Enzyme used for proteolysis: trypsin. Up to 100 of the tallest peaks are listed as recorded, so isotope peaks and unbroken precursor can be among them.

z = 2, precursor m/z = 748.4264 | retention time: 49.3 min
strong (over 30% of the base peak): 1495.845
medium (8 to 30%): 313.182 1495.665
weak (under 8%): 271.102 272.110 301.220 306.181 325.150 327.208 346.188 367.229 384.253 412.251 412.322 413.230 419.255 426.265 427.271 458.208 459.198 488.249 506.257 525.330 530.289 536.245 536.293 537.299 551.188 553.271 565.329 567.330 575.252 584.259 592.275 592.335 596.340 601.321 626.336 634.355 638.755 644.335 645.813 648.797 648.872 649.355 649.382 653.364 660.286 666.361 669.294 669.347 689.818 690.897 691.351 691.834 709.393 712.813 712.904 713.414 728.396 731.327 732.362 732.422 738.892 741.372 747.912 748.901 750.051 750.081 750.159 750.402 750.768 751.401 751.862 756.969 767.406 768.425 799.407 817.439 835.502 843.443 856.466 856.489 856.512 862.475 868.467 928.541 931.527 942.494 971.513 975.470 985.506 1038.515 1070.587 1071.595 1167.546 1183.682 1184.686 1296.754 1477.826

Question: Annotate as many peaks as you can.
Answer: 565.329 [y5] | 728.396 [y6] | 856.489 [y7] | 971.513 [y8] | 1070.587 [y9] | 1183.682 [y10] | 592.335 [y10++] | 1296.754 [y11] | 648.872 [y11++] | 712.904 [y12++] | 313.182 [b3] | 426.265 [b4] | 525.330 [b5] | 931.527 [b8] | 596.340 [b10++] | 666.361 [b12-H2O++] | 1495.845 [precursor] | 506.257 [internal VDKY] | 427.271 [b4 iso1] | 1184.686 [y10 iso1]

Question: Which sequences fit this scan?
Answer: AQIIVDKYFLTGK
Confidence: 0.99
Close rivals: none found

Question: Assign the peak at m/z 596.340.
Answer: m/z 596.340 is due to b10++, that is, the first 10 residues (AQIIVDKYFL), charge 2+.

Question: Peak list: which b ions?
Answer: b3, b4, b5, b8 and b10.

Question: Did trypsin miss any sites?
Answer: 1 missed, following K7.